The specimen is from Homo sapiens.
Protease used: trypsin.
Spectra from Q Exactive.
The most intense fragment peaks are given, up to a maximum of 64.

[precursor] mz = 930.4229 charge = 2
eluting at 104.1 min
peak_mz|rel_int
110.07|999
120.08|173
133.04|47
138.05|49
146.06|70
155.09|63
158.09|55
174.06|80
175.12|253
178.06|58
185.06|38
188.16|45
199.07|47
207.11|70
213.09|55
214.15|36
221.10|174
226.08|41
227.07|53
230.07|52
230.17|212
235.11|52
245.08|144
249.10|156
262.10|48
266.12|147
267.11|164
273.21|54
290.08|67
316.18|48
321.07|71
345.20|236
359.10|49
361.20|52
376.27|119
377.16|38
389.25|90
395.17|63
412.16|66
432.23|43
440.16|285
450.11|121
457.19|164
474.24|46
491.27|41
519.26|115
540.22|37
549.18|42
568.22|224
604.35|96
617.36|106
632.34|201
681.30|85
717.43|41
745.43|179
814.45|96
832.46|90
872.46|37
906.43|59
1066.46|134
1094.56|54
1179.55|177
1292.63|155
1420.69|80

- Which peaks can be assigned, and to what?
  110.07 imm. H | 133.04 imm. C(cam) | 146.06 a1 | 158.09 y1-NH3 | 174.06 b1 | 175.12 y1 | 249.10 int EH-H2O | 266.12 int HQ | 267.11 int EH | 290.08 int C(cam)E | 321.07 int C(cam)C(cam) | 377.16 int EHQ-H2O | 389.25 y3 | 395.17 int EHQ | 412.16 a3 | 440.16 b3 | 450.11 int C(cam)C(cam)E | 540.22 a4 | 549.18 int C(cam)C(cam)EV | 568.22 b4 | 617.36 y5 | 681.30 b5 | 906.43 y7 | 1066.46 y8 | 1179.55 y9 | 1292.63 y10 | 1420.69 y11

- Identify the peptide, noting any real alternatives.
  1) (ac)-MEHQLLC(cam)C(cam)EVETIR: very high, 99%